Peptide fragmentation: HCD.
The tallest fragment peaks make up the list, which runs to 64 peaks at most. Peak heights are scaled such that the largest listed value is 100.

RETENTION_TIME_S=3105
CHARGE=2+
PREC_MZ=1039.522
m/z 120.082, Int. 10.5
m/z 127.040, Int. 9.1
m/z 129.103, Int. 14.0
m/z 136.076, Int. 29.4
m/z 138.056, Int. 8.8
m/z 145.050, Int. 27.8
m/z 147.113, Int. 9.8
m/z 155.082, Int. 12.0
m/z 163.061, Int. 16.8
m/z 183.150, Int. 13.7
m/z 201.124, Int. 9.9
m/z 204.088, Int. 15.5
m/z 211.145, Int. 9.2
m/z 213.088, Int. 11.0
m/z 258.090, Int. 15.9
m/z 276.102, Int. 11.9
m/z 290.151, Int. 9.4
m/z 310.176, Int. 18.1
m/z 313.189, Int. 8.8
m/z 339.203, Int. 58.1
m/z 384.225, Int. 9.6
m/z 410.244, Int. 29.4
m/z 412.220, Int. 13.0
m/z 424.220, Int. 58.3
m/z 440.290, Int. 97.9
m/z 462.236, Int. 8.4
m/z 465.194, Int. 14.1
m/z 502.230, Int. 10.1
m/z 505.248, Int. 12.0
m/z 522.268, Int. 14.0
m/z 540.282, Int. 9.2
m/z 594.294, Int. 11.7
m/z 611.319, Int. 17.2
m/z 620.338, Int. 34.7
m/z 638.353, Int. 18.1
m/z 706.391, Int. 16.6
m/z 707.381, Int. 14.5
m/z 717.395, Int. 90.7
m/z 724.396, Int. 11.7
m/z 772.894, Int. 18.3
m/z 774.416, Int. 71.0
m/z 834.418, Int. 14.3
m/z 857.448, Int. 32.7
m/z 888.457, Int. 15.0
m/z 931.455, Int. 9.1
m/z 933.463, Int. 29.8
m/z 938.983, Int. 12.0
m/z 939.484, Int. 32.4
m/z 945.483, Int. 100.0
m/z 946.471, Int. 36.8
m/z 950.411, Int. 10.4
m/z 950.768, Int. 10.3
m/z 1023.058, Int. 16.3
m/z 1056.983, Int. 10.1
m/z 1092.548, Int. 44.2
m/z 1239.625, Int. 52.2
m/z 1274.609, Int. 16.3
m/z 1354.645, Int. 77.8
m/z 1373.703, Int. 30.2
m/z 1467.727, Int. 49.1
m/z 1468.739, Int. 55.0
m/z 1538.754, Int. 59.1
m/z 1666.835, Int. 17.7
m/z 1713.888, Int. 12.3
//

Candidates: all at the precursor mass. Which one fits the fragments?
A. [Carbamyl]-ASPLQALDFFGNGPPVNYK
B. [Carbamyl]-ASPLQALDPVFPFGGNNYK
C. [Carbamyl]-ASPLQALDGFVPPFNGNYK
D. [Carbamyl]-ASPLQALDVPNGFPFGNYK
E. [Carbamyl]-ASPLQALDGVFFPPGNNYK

Candidate A: [Carbamyl]-ASPLQALDFFGNGPPVNYK.

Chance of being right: 99%
Identified fragments:
147.113	y1
310.176	y2
424.220	y3
620.338	y5
717.395	y6
774.416	y7
888.457	y8
945.483	y9
1092.548	y10
1239.625	y11
1354.645	y12
1467.727	y13
1538.754	y14
1666.835	y15
938.983	y17++
412.220	b4
540.282	b5
611.319	b6
724.396	b7
129.103	y1-H2O
522.268	b5-H2O
594.294	b6-NH3
706.391	b7-H2O
707.381	b7-NH3
384.225	a4
155.082	int. GP
183.150	int. PL-CO
211.145	int. PL
313.189	int. LQA
339.203	int. PLQ
410.244	int. PLQA
638.353	int. PLQALD
120.082	imm. F
136.076	imm. Y
1468.739	y13 isotope